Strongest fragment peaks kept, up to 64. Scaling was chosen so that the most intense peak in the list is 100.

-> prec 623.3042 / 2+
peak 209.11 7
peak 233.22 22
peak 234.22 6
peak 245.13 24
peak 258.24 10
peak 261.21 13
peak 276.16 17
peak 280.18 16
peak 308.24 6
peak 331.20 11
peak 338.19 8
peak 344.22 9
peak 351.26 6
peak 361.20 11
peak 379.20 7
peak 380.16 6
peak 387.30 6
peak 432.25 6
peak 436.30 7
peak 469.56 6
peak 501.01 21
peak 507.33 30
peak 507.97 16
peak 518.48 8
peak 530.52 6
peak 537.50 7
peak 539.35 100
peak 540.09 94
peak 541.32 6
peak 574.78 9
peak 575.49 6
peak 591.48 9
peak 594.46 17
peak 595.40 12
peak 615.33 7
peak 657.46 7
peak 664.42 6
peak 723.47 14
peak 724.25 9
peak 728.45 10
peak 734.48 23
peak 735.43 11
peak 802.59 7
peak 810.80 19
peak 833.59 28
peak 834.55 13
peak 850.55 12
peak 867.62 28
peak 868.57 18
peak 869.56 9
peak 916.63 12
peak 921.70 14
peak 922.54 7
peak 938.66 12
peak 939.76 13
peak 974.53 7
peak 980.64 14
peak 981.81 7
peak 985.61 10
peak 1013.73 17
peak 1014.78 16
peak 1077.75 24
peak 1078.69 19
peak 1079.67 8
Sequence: PAPM(ox)VSELEEK
Conf.: firm, 99%
PTMs: oxidation on M4; Molecular formula: C53H88N12O20S; Matched intensity: 31%; Cleavages seen: 6 of 10; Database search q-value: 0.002; Measured neutral mass: 1244.594 Da; Specificity: one end was not made by the enzyme
Peak identities: [(258.24, "y2-H2O"), (276.16, "y2"), (387.30, "y3-H2O"), (518.48, "y4"), (530.52, "y9-H2O^2+"), (539.35, "y9^2+"), (728.45, "b7"), (734.48, "y6"), (735.43, "y6 iso1"), (833.59, "y7"), (834.55, "y7 iso1"), (980.64, "y8"), (981.81, "y8 iso1"), (1077.75, "y9"), (1078.69, "y9 iso1")]

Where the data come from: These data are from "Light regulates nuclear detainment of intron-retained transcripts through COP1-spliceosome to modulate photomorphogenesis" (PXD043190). The sample was obtained from Arabidopsis thaliana. Experimental condition: genotype: DCS4 overexpression (Flag tag); treatment: immunoprecipitation bait DCS4 (Flag tag). Digestion protease: trypsin. MS2 spectra: HCD, acquired on Orbitrap Fusion. MS2 resolution: low (0.5 m/z tolerance).